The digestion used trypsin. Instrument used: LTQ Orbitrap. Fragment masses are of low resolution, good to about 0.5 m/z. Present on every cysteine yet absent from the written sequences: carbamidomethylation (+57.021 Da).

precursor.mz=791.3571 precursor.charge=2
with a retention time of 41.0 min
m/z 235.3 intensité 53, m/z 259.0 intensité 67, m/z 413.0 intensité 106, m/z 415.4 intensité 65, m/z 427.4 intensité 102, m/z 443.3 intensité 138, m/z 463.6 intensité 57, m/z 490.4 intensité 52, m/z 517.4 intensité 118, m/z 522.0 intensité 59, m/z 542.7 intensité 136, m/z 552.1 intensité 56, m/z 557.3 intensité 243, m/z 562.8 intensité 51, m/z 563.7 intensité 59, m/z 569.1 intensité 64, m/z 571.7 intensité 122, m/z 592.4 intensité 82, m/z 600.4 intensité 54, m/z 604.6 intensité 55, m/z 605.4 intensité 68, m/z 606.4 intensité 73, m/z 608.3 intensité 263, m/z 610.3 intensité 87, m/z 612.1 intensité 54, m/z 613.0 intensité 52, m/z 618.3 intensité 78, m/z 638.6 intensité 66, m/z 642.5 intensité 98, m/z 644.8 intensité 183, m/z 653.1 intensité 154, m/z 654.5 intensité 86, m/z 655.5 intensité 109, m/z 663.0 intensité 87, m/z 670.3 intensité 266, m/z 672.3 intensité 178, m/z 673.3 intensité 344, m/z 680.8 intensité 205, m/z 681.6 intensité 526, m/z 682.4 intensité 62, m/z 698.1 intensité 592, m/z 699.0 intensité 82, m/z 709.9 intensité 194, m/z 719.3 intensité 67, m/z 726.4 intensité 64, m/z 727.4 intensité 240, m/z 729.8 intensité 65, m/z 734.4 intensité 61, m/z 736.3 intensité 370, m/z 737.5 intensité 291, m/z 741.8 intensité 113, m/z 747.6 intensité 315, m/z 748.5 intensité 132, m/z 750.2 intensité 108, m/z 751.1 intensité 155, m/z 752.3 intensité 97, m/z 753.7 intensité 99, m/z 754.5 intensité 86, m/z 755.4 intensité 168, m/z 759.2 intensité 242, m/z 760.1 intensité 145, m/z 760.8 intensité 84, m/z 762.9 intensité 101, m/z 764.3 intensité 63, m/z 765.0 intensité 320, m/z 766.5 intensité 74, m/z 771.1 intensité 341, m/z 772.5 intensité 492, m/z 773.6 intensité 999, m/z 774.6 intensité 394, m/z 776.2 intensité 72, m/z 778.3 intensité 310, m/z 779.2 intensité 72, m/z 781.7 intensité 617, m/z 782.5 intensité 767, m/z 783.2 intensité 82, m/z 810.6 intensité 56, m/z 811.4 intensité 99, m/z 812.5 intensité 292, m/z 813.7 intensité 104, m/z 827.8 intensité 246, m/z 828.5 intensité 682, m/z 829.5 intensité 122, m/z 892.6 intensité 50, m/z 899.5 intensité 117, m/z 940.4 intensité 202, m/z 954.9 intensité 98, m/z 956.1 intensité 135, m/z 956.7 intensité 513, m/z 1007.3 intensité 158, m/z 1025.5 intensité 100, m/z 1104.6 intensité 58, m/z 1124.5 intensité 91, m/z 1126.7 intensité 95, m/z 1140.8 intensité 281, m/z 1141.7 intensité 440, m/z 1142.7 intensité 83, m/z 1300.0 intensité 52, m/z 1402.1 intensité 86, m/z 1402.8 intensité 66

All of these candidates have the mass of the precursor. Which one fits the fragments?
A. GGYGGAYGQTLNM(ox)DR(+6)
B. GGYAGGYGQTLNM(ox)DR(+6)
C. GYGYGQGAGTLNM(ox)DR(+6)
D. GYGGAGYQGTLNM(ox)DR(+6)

Choice C (GYGYGQGAGTLNM(ox)DR(+6)). Count of matched b and y ions: 13 for A, 13 for B, 17 for C and 14 for D.

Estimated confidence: 99%
Explained peaks:
443.3	y3
557.3	y4
670.3	y5
771.1	y6
828.5	y7
899.5	y8
956.7	y9
1141.7	y11
653.1	y12^2
681.6	y13^2
762.9	y14^2
811.4	b9
1025.5	b11
810.6	y7-H2O
1124.5	y11-NH3
608.3	b6-H2O
736.3	b8-H2O
726.4	a8
754.5	b8 or y6-NH3
782.5	precursor-H2O^2
829.5	y7 13C
1142.7	y11 13C